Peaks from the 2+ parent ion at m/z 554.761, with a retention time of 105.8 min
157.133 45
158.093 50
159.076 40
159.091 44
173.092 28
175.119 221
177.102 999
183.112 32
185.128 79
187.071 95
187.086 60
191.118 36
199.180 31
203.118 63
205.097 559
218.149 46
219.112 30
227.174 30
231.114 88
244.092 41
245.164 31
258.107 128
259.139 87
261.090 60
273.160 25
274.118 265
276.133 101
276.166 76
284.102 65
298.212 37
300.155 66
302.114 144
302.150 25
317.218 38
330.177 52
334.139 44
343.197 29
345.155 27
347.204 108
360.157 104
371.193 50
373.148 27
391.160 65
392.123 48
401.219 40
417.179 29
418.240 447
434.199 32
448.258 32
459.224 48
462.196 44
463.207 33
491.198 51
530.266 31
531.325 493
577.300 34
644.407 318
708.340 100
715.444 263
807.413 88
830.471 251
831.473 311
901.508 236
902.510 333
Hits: {"DWVMEMVAK": 0.90}
Modifications: none
Elemental formula: C49H77N11O14S2
Theoretical neutral mass: 1107.5093 Da
Share of listed intensity explained: 11%
Bond coverage: 6 of 8
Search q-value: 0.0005
From protein: Methyltransferase (SPO2750, Q5LPU9)
Protein positions: 93-101
Measured neutral mass: 1107.507 Da
Order taken from the database: D1-W2, A8-K9
Annotation: 218.15 = y2 | 317.22 = y3 | 448.26 = y4 | 577.30 = y5 | 708.34 = y6 | 807.41 = y7 | 302.11 = b2 | 284.10 = b2-H2O | 274.12 = a2 | 159.09 = imm W
Apparently also in the isolation window: GFADALIAATR (2+), giving 175.12 = y1 | 205.10 = b2 | 276.13 = b3 | 276.17 = y2 | 347.20 = y3 | 391.16 = b4 | 418.24 = y4 | 462.20 = b5 | 531.33 = y5 | 644.41 = y6 | 715.44 = y7 | 830.47 = y8 | 901.51 = y9

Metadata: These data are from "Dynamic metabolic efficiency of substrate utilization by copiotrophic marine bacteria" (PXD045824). The study's record names Alteromonas macleodii and Ruegeria pomeroyi DSS-3. Recorded for this sample: strain: DSS-3; material: cells; medium: acetate. The digestion used trypsin. Note that the instrument was Orbitrap Fusion.